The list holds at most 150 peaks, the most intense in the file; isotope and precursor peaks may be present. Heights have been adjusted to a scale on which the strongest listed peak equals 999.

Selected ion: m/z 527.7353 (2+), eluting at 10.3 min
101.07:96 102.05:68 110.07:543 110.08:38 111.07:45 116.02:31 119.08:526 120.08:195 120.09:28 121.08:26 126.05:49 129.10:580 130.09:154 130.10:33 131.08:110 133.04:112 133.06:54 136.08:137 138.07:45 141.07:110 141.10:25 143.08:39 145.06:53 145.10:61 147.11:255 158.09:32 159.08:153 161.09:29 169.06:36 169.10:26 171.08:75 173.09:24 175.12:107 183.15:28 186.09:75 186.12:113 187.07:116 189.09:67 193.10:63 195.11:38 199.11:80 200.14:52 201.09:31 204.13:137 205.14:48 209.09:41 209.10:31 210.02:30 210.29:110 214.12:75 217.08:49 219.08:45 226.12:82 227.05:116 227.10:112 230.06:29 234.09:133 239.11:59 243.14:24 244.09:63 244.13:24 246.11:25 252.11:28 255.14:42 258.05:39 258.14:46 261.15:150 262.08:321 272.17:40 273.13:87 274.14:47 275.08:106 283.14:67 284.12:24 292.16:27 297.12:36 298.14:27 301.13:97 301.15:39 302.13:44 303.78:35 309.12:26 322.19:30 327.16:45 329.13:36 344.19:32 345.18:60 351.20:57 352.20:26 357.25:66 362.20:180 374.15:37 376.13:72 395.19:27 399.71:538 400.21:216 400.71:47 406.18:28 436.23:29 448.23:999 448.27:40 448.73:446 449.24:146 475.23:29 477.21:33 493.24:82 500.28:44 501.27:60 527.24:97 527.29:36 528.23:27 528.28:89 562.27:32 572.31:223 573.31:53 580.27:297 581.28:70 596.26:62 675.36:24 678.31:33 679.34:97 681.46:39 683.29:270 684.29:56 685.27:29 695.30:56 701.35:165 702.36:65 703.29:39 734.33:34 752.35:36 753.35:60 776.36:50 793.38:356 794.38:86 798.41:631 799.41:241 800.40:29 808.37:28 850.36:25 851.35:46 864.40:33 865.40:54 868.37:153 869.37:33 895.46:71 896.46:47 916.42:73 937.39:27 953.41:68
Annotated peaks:
147.11	y1 +K
261.15	y2 +N
362.20	y3 +T
493.24	y4 +M
580.27	y5 +S
679.34	y6 +V
793.38	y7 +N
953.41	y8 +C(cam)
477.21	y8^2+
262.08	b2 +TC(cam)
376.13	b3 +N
129.10	y1-18
130.09	y1-17
243.14	y2-18
244.13	y2-17
344.19	y3-18
345.18	y3-17
475.23	y4-18
562.27	y5-18
776.36	y7-17
234.09	a2
283.14	internal-NVS-18
301.15	internal-NVS
374.15	internal-C(cam)NV
133.04	immonium C(cam)
130.10	y1-18 isotope
581.28	y5 isotope
794.38	y7 isotope
Candidate sequences:
* TC(cam)NVSMTNK | almost certain, 99%
Formula: C40H71N13O16S2
Error: -2.1 ppm
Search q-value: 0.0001
Protein: Homogentisate 1,2-dioxygenase (LOC116303950, A0A6P8IQS8)
Precursor neutral mass: 1053.456 Da
Termini: one end was not made by the enzyme
Order taken from the database: none

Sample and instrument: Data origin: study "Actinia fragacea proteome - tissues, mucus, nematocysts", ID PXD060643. Species: Actinia fragacea. Experimental condition: extract: SDT buffer protein extract, trypsin digest. Cleavage enzyme: trypsin. Peptides were fragmented with HCD and the spectra were recorded on Q Exactive HF.